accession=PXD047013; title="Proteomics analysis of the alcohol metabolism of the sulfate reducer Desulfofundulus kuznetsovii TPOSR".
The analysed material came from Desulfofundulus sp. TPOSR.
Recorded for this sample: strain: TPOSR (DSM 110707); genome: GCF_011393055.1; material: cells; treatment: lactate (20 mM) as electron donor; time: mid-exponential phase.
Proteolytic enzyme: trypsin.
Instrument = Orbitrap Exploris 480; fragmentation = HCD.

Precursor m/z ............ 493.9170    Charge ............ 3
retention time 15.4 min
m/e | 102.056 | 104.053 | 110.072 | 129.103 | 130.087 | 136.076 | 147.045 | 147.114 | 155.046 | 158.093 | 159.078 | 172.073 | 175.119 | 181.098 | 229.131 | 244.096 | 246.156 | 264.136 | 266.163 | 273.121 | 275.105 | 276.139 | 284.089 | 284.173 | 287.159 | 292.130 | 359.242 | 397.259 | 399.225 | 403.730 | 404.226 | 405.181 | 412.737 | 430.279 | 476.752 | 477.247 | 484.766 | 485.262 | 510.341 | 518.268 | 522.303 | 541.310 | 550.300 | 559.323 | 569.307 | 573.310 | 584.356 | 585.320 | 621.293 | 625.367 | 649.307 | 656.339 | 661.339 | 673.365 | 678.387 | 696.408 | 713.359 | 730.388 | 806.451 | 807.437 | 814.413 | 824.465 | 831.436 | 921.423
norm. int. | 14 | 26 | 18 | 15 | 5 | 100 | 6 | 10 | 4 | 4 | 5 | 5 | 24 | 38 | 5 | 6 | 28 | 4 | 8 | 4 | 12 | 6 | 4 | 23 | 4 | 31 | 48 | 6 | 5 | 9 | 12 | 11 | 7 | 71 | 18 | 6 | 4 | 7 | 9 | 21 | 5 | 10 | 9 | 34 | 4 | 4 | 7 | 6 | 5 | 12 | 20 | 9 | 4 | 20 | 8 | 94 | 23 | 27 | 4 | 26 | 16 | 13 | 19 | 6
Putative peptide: M(ox)KELMTGNEAIAR
ID confidence: 99%
Formula: C60H106N18O21S2 | Theoretical neutral mass: 1478.7221 Da | Mass error: +4.7 ppm | Explained intensity: 45% | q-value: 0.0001 | Measured neutral mass: 1478.729 Da | Residues the ladder does not order: M1-K2
Ion assignments: imm E (102.06) | imm M (104.05) | y1-17 (158.09) | internal TG (159.08) | internal GN (172.07) | y1 (175.12) | y2-17 (229.13) | internal NE (244.10) | y2 (246.16) | internal TGN (273.12) | b2 (276.14) | y3 (359.24) | b3 (405.18) | y4 (430.28) | b4 (518.27) | y5-18 (541.31) | y5 (559.32) | b5 (649.31) | y6-17 (656.34) | y6 (673.37) | y7-17 (713.36) | y7 (730.39) | y8-17 (814.41) | y8 (831.44) | b8 (921.42)
Likely interfering peptide: YQADLLHK (2+, m/z 494.27): y1 (147.11) | y2 (284.17) | b2 (292.13) | y3 (397.26) | y4 (510.34) | y5 (625.37) | y6 (696.41) | y7 (824.47)